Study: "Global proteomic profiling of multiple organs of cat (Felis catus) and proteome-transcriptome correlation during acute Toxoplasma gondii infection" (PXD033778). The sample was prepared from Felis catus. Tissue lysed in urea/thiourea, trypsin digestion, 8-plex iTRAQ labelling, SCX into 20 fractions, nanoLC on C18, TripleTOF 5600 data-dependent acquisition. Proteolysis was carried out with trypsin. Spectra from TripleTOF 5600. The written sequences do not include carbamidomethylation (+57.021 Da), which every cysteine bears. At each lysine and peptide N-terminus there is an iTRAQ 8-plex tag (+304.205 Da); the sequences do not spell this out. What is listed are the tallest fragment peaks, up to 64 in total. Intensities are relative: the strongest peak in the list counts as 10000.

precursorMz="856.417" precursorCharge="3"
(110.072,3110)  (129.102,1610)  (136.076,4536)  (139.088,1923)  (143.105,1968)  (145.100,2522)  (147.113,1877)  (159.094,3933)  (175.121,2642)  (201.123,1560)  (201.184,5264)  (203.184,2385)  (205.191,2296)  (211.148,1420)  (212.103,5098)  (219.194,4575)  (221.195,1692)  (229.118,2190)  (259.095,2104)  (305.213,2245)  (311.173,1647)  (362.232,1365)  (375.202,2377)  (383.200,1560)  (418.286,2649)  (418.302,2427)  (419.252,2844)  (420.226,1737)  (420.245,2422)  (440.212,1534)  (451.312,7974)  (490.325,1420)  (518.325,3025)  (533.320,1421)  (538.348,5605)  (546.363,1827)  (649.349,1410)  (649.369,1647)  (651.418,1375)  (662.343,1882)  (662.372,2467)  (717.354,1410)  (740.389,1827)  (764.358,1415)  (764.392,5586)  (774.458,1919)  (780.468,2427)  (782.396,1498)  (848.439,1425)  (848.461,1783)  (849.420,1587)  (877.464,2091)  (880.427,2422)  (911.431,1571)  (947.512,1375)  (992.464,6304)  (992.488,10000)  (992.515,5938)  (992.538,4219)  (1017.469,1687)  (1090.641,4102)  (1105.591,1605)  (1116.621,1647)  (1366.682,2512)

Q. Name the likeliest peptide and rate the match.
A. {"DLEWVIFDEVHYINDAER": "90%"}

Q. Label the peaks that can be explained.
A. {"immonium H": 110.07, "immonium Y": 136.08, "immonium W": 159.09, "y1": 175.12, "whole tag": 305.21, "y3": 375.20, "b1": 420.25, "b2": 533.32, "b3": 662.37, "y6": 717.35, "b4": 848.44, "y7": 880.43, "b5": 947.51, "y8": 1017.47}

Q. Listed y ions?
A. y1, y3, y6, y7 and y8.